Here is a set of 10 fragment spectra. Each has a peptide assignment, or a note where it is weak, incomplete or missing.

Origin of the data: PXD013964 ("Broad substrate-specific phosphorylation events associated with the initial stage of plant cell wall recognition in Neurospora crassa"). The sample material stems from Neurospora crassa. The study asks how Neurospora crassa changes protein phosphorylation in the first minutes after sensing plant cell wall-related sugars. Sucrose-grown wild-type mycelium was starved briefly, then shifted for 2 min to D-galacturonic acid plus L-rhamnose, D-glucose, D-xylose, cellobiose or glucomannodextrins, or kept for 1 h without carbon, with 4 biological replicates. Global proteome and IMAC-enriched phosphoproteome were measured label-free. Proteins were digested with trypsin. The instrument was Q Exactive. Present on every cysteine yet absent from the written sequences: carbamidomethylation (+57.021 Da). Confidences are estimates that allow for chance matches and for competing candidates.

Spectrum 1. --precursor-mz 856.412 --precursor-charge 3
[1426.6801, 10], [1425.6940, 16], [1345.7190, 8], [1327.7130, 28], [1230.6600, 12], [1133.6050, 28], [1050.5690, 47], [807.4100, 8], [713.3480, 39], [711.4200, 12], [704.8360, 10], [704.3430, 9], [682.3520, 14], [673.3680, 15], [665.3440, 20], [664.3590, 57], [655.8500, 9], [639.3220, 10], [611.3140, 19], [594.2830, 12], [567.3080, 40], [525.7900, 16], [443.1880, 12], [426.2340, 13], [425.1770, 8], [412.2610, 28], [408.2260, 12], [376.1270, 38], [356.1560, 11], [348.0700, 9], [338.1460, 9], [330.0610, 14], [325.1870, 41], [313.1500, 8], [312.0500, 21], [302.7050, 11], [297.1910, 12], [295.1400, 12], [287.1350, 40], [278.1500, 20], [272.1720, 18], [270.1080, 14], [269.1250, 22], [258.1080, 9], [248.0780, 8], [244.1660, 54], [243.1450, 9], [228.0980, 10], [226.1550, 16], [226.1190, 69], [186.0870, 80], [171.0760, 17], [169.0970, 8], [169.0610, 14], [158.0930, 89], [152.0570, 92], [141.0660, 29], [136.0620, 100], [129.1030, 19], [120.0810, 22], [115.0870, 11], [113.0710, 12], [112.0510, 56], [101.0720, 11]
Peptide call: NATSSPQVTNAAPPT[Phospho]PNQGNKPAPK
Certainty: 90%
Neutral mass: 2566.214 Da
Interpreted peaks: 158.0930 -> a2; 186.0870 -> b2; 226.1190 -> int PQ; 664.3590 -> y13-98^2; 244.1660 -> y2; 1050.5690 -> y10; 325.1870 -> int PQV; 567.3080 -> y11-98^2; 287.1350 -> b3; 713.3480 -> y13^2; 376.1270 -> int PPT[Phospho]; 1327.7130 -> y13-98; 1133.6050 -> y11-98; 412.2610 -> y4; 269.1250 -> b3-18; 611.3140 -> int PQVTNA; 129.1030 -> y1-18; 226.1550 -> y2-18; 525.7900 -> y10^2; 1425.6940 -> y13; 169.0610 -> b2-17; 270.1080 -> b3-17; 426.2340 -> int PQVT; 1230.6600 -> y12-98; 295.1400 -> int SPQ-18; 711.4200 -> y7; 443.1880 -> b5-18; 297.1910 -> y3-18; 101.0720 -> Q immonium; 356.1560 -> b4-18; 639.3220 -> int PNQGNK; 704.8360 -> y13-17^2; 704.3430 -> y13-18^2; 243.1450 -> int NK; 169.0970 -> int AP; 313.1500 -> int SPQ

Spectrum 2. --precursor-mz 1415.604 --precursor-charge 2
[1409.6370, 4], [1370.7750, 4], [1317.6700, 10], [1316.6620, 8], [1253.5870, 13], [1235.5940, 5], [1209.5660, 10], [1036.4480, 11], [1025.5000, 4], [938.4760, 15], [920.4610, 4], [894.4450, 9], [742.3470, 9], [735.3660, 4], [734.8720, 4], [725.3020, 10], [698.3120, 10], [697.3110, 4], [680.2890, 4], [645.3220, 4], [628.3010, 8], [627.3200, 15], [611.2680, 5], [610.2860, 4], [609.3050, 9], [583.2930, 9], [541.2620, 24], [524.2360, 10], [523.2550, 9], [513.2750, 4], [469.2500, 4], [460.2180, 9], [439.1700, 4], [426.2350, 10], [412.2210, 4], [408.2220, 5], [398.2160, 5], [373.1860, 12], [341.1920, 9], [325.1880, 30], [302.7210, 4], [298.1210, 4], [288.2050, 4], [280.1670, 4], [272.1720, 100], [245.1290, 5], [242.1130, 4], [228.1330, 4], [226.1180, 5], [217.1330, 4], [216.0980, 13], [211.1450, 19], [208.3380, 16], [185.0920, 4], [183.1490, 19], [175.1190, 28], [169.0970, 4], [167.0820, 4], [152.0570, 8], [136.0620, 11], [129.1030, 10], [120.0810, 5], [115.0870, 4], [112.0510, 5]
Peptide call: MSPLNTDSSPFQSSPMSPVDNATS[Phospho]PR
Certainty: 90%
Neutral mass: 2829.193 Da
Interpreted peaks: 272.1720 -> y2; 325.1880 -> int PLN; 175.1190 -> y1; 541.2620 -> int PLNTD; 627.3200 -> y6-98; 938.4760 -> y9-98; 1253.5870 -> y12-98; 373.1860 -> int PFQ; 1036.4480 -> y9; 426.2350 -> int PLNT; 725.3020 -> y6; 341.1920 -> y3-98; 460.2180 -> int SPFQ; 742.3470 -> y7-98; 120.0810 -> F immonium; 439.1700 -> y3; 513.2750 -> y5-98; 298.1210 -> b3-18; 412.2210 -> int SPLN; 1025.5000 -> y10-98

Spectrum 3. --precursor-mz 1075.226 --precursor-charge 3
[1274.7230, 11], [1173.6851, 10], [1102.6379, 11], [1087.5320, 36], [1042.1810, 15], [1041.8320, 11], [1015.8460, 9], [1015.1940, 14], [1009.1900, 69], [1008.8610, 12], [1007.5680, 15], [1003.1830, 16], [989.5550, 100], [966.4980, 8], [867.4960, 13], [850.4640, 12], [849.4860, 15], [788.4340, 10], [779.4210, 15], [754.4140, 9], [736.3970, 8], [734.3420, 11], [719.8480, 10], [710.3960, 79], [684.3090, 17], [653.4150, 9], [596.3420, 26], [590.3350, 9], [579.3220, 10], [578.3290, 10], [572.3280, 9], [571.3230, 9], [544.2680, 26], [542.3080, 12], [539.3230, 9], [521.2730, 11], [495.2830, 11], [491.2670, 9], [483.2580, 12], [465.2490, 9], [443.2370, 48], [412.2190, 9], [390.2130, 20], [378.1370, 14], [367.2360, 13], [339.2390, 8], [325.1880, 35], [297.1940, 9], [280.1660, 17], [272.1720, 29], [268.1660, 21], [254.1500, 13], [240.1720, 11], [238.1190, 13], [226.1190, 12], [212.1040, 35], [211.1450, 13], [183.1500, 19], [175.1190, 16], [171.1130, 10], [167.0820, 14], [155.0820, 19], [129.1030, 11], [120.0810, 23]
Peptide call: VATPNISALPLSPGSPGIVT[Phospho]AIPLS[Phospho]PAVGNPR
Certainty: 45%
Close rivals: VATPNISALPLS[Phospho]PGSPGIVTAIPLS[Phospho]PAVGNPR [25%]; VATPNISALPLSPGS[Phospho]PGIVTAIPLS[Phospho]PAVGNPR [20%]
Neutral mass: 3222.656 Da
Interpreted peaks under the best match: 989.5550 -> y10-98; 710.3960 -> y7; 443.2370 -> y4; 1087.5320 -> y10; 325.1880 -> int PNI; 212.1040 -> int PN; 272.1720 -> y2; 596.3420 -> b6; 544.2680 -> y10^2; 268.1660 -> int PGI; 390.2130 -> y8-98^2; 183.1500 -> int LP-28; 155.0820 -> int PG; 175.1190 -> y1; 779.4210 -> y8-98; 849.4860 -> b9-18; 867.4960 -> b9; 254.1500 -> b3-18; 211.1450 -> int LP; 367.2360 -> int PGIV; 483.2580 -> b5; 850.4640 -> b9-17; 542.3080 -> y5; 1102.6379 -> y11-98; 495.2830 -> y10-98^2; 578.3290 -> b6-18; 171.1130 -> b2; 1173.6851 -> y12-98; 465.2490 -> b5-18; 412.2190 -> int PNIS; 754.4140 -> b8; 736.3970 -> b8-18

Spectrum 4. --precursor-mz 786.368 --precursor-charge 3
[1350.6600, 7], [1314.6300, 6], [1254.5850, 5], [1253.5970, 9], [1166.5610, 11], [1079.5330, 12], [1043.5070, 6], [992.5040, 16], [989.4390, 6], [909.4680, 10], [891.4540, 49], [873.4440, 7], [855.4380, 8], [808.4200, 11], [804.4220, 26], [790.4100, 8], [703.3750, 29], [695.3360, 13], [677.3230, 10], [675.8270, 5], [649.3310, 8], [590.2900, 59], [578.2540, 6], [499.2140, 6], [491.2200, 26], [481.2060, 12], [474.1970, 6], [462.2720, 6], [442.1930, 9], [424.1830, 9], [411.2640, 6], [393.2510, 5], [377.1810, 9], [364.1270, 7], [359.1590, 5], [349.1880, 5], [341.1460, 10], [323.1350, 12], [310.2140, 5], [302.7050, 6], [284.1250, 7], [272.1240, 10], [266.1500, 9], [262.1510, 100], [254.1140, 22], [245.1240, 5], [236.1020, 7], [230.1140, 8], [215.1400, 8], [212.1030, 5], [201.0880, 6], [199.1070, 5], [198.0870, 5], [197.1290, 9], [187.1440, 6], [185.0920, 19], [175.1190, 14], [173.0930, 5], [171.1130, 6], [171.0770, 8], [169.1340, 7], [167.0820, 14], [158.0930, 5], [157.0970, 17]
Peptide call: EATQS[Phospho]PVLTPSSSTSTLVNDSR
Certainty: 85%
Close rivals: EAT[Phospho]QSPVLTPSSSTSTLVNDSR [10%]
Neutral mass: 2356.082 Da
Interpreted peaks under the best match: 262.1510 -> y2; 590.2900 -> y5; 891.4540 -> y8; 703.3750 -> y6; 804.4220 -> y7; 491.2200 -> y4; 254.1140 -> int PSS-18; 185.0920 -> int PS; 157.0970 -> int PS-28; 992.5040 -> y9; 167.0820 -> int PS-18; 175.1190 -> y1; 695.3360 -> b7-98; 1079.5330 -> y10; 1166.5610 -> y11; 808.4200 -> b8-98; 272.1240 -> int PSS; 909.4680 -> b9-98; 377.1810 -> y3; 197.1290 -> int PV; 1253.5970 -> y12; 215.1400 -> int LT; 230.1140 -> int TQ; 1350.6600 -> y13; 364.1270 -> int S[Phospho]PV; 169.1340 -> int PV-28; 284.1250 -> b3-18; 873.4440 -> y8-18; 187.1440 -> int LT-28; 499.2140 -> b5-98; 474.1970 -> y4-17; 989.4390 -> b9-18; 201.0880 -> b2; 171.1130 -> int TP-28; 411.2640 -> int PVLT; 199.1070 -> int TP; 675.8270 -> y13^2; 173.0930 -> a2; 245.1240 -> y2-17; 158.0930 -> y1-17; 359.1590 -> int PSSS; 310.2140 -> int PVL; 212.1030 -> int TQ-18

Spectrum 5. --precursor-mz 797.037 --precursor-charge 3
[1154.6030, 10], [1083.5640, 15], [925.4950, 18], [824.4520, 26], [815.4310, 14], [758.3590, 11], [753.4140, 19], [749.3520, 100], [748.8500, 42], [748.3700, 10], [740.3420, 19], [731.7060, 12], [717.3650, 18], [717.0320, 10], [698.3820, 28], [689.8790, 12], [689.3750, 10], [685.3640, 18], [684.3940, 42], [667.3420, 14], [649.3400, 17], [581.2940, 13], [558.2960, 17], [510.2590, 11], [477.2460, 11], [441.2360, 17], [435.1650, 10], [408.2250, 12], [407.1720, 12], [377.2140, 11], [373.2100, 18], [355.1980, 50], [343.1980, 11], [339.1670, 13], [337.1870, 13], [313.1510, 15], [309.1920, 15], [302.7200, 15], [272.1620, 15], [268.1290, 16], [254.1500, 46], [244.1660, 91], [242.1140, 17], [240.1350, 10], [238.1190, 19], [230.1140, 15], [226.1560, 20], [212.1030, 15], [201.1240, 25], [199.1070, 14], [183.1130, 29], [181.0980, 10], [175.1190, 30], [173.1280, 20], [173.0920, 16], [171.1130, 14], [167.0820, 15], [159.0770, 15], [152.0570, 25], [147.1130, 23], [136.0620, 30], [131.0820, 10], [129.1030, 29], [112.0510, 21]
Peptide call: LSAASTAT[Phospho]PSAVASATAS[Phospho]PTLEPK
Certainty: 65%
Close rivals: LSAAST[Phospho]ATPSAVASATAS[Phospho]PTLEPK [15%]; LSAAS[Phospho]TATPSAVASATAS[Phospho]PTLEPK [10%]; LSAASTATPS[Phospho]AVASATAS[Phospho]PTLEPK [5%]
Neutral mass: 2388.089 Da
Interpreted peaks under the best match: 244.1660 -> y2; 355.1980 -> y3-18; 254.1500 -> b3-18; 684.3940 -> y6; 129.1030 -> y1-18; 183.1130 -> b2-18; 824.4520 -> y8-98; 201.1240 -> b2; 147.1130 -> y1; 226.1560 -> y2-18; 173.1280 -> a2; 753.4140 -> y7-98; 373.2100 -> y3; 925.4950 -> y9-98; 441.2360 -> int PTLE; 1083.5640 -> y11-98; 212.1030 -> int SAA-18; 230.1140 -> int SAA; 272.1620 -> b3; 343.1980 -> b4; 377.2140 -> y7-98^2; 1154.6030 -> y12-98

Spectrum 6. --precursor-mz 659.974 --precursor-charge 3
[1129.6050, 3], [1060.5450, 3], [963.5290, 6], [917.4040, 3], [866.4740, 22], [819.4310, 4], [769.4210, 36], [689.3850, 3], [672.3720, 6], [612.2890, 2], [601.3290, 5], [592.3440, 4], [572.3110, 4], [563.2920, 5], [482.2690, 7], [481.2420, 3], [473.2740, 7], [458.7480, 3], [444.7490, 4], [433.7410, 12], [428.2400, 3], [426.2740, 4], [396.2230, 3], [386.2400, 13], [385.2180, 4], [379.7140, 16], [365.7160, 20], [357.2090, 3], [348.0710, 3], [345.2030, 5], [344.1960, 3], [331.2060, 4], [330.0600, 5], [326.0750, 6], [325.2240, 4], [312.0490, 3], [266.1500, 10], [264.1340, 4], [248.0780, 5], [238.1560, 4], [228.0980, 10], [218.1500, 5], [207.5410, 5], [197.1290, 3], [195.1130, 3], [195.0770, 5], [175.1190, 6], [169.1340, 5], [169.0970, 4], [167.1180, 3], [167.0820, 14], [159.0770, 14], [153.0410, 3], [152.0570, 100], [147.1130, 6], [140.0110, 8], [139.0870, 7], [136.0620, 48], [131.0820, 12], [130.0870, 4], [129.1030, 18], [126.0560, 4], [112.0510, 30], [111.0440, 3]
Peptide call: SAS[Phospho]PVKTPS[Phospho]PPPAQSPAAK
Certainty: 50%
Close rivals: SAS[Phospho]PVKT[Phospho]PSPPPAQSPAAK [40%]
Neutral mass: 1976.900 Da
Interpreted peaks under the best match: 769.4210 -> y8; 866.4740 -> y9; 129.1030 -> y1-18; 159.0770 -> b2; 386.2400 -> y4; 433.7410 -> y9^2; 131.0820 -> a2; 228.0980 -> b3-98; 266.1500 -> int PPA; 473.2740 -> y5; 482.2690 -> y10^2; 147.1130 -> y1; 672.3720 -> y7; 326.0750 -> b3; 963.5290 -> y10; 218.1500 -> y2; 601.3290 -> y6; 325.2240 -> int PVK; 426.2740 -> int PVKT; 385.2180 -> y8^2; 130.0870 -> y1-17; 481.2420 -> int PPAQS; 1129.6050 -> y12-98

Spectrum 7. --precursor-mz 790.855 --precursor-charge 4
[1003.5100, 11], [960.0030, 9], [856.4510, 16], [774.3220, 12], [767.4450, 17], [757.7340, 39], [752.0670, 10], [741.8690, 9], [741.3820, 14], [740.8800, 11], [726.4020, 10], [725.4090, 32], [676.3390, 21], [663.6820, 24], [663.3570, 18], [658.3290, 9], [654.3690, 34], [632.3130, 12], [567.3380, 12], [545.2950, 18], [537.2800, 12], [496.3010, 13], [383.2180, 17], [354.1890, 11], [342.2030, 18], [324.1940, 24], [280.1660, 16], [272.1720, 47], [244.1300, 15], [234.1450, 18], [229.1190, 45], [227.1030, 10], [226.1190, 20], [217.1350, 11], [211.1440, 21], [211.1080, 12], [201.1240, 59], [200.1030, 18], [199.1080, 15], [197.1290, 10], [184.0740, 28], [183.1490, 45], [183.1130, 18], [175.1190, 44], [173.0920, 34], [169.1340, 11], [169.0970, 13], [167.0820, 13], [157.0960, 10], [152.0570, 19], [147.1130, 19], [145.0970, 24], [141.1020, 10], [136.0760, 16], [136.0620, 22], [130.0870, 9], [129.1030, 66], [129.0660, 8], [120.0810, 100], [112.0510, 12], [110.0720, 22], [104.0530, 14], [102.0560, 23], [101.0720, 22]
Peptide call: TAAQFSVS[Phospho]PSTFQS[Phospho]PISSSSFMASALAHR
Certainty: 35%
Close rivals: TAAQFS[Phospho]VSPSTFQS[Phospho]PISSSSFMASALAHR [15%]; TAAQFS[Phospho]VS[Phospho]PSTFQSPISSSSFMASALAHR [10%]
Neutral mass: 3159.391 Da
Interpreted peaks under the best match: 120.0810 -> F immonium; 175.1190 -> y1; 654.3690 -> y6; 173.0920 -> b2; 725.4090 -> y7; 145.0970 -> a2; 110.0720 -> H immonium; 101.0720 -> Q immonium; 226.1190 -> b3-18; 383.2180 -> y3; 856.4510 -> y8; 244.1300 -> b3; 104.0530 -> M immonium; 496.3010 -> y4; 567.3380 -> y5; 1003.5100 -> y9

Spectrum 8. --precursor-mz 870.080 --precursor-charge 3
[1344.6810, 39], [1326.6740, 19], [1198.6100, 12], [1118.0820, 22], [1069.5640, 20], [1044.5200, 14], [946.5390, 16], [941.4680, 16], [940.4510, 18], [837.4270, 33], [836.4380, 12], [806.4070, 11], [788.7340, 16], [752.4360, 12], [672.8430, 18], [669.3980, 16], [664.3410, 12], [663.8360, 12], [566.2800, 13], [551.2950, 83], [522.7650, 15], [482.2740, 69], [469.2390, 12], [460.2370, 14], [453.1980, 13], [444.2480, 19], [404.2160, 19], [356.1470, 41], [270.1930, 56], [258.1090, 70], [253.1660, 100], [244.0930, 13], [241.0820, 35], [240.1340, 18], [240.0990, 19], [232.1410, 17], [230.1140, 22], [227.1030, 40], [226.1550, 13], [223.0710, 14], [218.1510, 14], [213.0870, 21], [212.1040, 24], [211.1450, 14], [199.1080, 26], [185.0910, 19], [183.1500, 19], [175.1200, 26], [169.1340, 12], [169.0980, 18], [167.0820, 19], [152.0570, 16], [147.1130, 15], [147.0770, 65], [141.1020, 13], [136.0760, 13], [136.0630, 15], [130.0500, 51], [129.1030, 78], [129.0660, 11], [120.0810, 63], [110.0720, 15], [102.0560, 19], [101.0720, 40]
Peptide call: IRPDS[Phospho]PSTTQTPSSTRPVSEKEQ
Certainty: 70%
Close rivals: IRPDSPSTTQT[Phospho]PSSTRPVSEKEQ [10%]
Neutral mass: 2607.218 Da
Interpreted peaks under the best match: 253.1660 -> b2-17; 551.2950 -> b5-98; 258.1090 -> y2-18; 482.2740 -> b4; 147.0770 -> y1; 270.1930 -> b2; 130.0500 -> y1-17; 101.0720 -> Q immonium; 1344.6810 -> y12; 837.4270 -> parent-98^3; 199.1080 -> int TP; 175.1200 -> b3-18^2; 212.1040 -> int TQ-18; 230.1140 -> int TQ; 1118.0820 -> b21-98^2; 213.0870 -> int PD; 444.2480 -> int VSEK; 167.0820 -> int PS-18; 102.0560 -> E immonium; 185.0910 -> int PS; 404.2160 -> y3; 1326.6740 -> y12-18; 672.8430 -> y12^2; 664.3410 -> y12-18^2 isotope; 469.2390 -> b9-98^2; 663.8360 -> y12-18^2; 129.0660 -> y1-18

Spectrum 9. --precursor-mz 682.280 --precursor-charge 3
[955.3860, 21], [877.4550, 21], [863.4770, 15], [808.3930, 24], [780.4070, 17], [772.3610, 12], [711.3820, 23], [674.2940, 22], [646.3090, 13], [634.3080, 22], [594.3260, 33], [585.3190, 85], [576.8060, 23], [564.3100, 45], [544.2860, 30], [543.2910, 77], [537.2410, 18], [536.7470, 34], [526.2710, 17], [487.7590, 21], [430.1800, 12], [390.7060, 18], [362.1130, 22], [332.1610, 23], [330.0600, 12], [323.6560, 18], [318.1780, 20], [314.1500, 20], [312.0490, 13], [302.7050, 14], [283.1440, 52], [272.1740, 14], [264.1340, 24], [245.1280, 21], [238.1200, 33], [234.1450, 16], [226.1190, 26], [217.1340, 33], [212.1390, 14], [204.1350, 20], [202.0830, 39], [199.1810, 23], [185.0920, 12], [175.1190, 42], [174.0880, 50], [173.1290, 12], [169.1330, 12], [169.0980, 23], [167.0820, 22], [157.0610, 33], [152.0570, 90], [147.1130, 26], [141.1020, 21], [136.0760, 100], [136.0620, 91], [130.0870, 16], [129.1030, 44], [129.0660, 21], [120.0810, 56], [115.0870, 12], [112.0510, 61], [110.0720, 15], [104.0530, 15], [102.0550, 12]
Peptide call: NSPFSMAS[Phospho]APPS[Phospho]PAPQNGK
Certainty: 70%
Close rivals: NSPFS[Phospho]MASAPPS[Phospho]PAPQNGK [25%]
Neutral mass: 2043.818 Da
Interpreted peaks under the best match: 543.2910 -> y5; 120.0810 -> F immonium; 174.0880 -> a2; 129.1030 -> y1-18; 202.0830 -> b2; 536.7470 -> y10^2; 147.1130 -> y1; 711.3820 -> y7; 332.1610 -> int SPF; 362.1130 -> int PPS[Phospho]; 877.4550 -> y9-98; 487.7590 -> y10-98^2; 318.1780 -> y3; 314.1500 -> int SPF-18; 204.1350 -> y2; 390.7060 -> y8-98^2; 780.4070 -> y8-98; 130.0870 -> y1-17; 104.0530 -> M immonium

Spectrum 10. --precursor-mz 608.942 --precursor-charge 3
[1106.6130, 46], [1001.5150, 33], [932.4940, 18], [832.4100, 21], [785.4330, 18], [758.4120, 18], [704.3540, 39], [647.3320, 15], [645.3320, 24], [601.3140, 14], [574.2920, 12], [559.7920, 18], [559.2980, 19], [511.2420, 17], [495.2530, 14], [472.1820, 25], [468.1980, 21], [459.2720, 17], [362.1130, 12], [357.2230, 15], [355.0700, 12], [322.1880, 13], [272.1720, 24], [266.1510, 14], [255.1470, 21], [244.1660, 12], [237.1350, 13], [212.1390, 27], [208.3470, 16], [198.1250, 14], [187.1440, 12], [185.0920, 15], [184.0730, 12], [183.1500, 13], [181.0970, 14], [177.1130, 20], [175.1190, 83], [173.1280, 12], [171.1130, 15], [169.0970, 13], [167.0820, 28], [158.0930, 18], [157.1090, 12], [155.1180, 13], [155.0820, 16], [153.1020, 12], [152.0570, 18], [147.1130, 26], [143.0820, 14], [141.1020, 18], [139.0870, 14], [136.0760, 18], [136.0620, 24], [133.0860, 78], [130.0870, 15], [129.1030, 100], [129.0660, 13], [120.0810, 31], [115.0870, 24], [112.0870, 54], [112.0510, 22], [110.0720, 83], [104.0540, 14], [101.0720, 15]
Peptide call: SMTNT[Phospho]PPALGAGGMVNAR
Certainty: 65%
Close rivals: S[Phospho]MTNTPPALGAGGMVNAR [15%]; SMT[Phospho]NTPPALGAGGMVNAR [5%]
Neutral mass: 1823.804 Da
Interpreted peaks under the best match: 175.1190 -> y1; 112.0870 -> R-17 immonium; 704.3540 -> y7; 832.4100 -> y9; 158.0930 -> y1-17; 459.2720 -> y4; 647.3320 -> y6; 104.0540 -> M immonium; 157.1090 -> y1-18